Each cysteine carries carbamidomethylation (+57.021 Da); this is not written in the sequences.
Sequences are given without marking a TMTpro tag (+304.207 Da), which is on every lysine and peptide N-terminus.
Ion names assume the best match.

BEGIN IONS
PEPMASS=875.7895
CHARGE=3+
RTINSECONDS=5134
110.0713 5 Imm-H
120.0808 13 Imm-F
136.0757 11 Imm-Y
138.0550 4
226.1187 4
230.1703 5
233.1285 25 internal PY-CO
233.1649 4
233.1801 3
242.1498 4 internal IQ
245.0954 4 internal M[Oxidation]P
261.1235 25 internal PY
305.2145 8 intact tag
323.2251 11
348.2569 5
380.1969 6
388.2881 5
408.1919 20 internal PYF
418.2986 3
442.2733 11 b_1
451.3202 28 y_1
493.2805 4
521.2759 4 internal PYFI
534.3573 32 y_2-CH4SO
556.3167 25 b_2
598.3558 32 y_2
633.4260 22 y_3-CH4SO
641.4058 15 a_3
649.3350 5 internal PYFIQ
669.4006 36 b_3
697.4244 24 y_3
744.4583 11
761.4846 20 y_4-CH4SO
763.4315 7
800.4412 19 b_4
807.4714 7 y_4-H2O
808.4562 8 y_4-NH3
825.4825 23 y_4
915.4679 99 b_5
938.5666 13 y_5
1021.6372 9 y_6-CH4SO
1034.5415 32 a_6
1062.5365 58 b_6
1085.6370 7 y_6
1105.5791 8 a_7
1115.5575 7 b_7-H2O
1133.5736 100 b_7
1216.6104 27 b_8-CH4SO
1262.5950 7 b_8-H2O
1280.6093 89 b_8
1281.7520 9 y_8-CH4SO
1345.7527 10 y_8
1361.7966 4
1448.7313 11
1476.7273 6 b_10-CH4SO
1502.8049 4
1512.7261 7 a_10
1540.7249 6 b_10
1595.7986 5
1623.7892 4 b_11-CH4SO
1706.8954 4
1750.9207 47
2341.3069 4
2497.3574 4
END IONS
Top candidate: HNIMDFAM[Oxidation]PYFIQVM[Oxidation]K (high)
Elemental formula: C108[13C]14H187N23[15N]4O30S3; Precursor mass error: +0.6 ppm; Intensity explained: 86%; Bonds covered: 14 of 15; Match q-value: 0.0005; Protein match: Clathrin heavy chain 1 (Cltc, P11442); Species: Rattus norvegicus; Residues the ladder does not order: P9-Y10

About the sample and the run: Organism: Rattus norvegicus. Sample conditions: material: hippocampus; time: aged (70 weeks old at start); tmt mix: ethanol gavage and water gavage rats; fraction: 5. Enzyme: trypsin. The instrument was Q Exactive HF.